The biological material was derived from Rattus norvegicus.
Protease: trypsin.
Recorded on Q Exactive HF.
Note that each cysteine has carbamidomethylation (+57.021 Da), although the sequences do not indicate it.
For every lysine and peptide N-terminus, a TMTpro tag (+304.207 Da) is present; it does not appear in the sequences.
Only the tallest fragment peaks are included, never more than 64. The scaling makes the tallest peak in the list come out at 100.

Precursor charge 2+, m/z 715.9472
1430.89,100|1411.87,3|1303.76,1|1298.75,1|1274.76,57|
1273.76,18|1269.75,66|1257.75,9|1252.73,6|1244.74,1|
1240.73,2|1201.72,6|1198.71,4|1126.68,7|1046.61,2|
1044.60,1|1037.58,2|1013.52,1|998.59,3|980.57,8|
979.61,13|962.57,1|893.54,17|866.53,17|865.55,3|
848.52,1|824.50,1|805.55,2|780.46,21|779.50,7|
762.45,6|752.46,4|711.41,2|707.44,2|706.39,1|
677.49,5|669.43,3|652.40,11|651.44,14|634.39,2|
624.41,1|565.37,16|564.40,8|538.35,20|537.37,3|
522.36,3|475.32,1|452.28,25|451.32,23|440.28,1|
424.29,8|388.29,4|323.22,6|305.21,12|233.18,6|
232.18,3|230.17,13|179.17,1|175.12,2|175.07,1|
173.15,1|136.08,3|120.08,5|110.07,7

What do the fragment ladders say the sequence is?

A neutral mass of 1429.880 Da follows from the precursor at m/z 715.9472 with charge 2+.

y series | from C-terminus | start H2O + H+ (19.018):
y1 451.32: +432.30 = K(+304.21)
y2 538.35: +87.03 = S
y3 651.44: +113.09 = L/I
y4 779.50: +128.06 = Q
y5 866.53: +87.03 = S
y6 979.61: +113.08 = L/I
Subtracting the last y ion from MH+: 451.28 = F with the terminal +304.21

b-ion series, N-terminus onward, starting at 1.007 (a proton):
b1 452.28: +451.27 = F with the terminal +304.21
b2 565.37: +113.09 = L/I
b3 652.40: +87.03 = S
b4 780.46: +128.06 = Q
b5 893.54: +113.08 = L/I
b6 980.57: +87.03 = S
MH+ - H2O - last b ion: 432.31 = K(+304.21)

FLSQLSK matches; calculated mass 1429.879 Da. The mass differences alone cannot distinguish L from I.

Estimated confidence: near certain, 99%
Ions assigned: 1430.89 p, 452.28 b(1), 451.32 y(1), 780.46 b(4), 538.35 y(2), 866.53 y(5), 893.54 b(5), 565.37 b(2), 651.44 y(3), 979.61 y(6), 305.21 intact tag, 652.40 b(3), 980.57 b(6), 424.29 a(1), 779.50 y(4), 762.45 b(4)-18, 120.08 F immonium, 752.46 a(4), 865.55 a(5), 537.37 a(2), 707.44 p-17^2+, 634.39 b(3)-18, 962.57 b(6)-18, 624.41 a(3), 848.52 y(5)-18